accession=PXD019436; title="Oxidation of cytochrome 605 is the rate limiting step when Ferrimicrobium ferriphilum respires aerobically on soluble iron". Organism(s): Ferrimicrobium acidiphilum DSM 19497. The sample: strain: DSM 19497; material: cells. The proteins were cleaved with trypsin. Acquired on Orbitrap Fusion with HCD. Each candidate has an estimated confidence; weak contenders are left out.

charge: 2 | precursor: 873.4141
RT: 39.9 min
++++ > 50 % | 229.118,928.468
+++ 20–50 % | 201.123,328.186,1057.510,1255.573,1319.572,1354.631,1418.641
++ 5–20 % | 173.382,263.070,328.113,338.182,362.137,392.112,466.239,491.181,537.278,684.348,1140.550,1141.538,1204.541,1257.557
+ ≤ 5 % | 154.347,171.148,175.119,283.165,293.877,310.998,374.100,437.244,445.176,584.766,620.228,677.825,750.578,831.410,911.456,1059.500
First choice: DLVVDM(+15.99)EPFFAQYR
Conf.: near certain, 99%
Lower-ranked matches: none
PTMs: oxidation on M6
Molecular formula: C80H116N18O24S
Calculated mass: 1744.8131 Da
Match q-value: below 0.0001
Protein: Fumarate reductase iron-sulfur subunit (sdhB, A0A0D8FTF3)
Protein positions: 114-127
Observed mass: 1744.814 Da
Order taken from the database: D1-L2
Peak identities:
y7+: 928.468
b2+: 229.118
b3+: 328.186
y10+: 1319.572
y10-CH4SO+: 1255.573
y11+: 1418.641
y8+: 1057.510
a2+: 201.123
y9+: 1204.541
y4+: 537.278
y9-CH4SO+: 1140.550
y5+: 684.348
y3+: 466.239
y2+: 338.182
internal-VDM(+15.99): 362.137
internal-DM(+15.99): 263.070
internal-DM(+15.99)E: 392.112
internal-VDM(+15.99)E: 491.181
y6+: 831.410
internal-DM(+15.99)E-H2O: 374.100
y1+: 175.119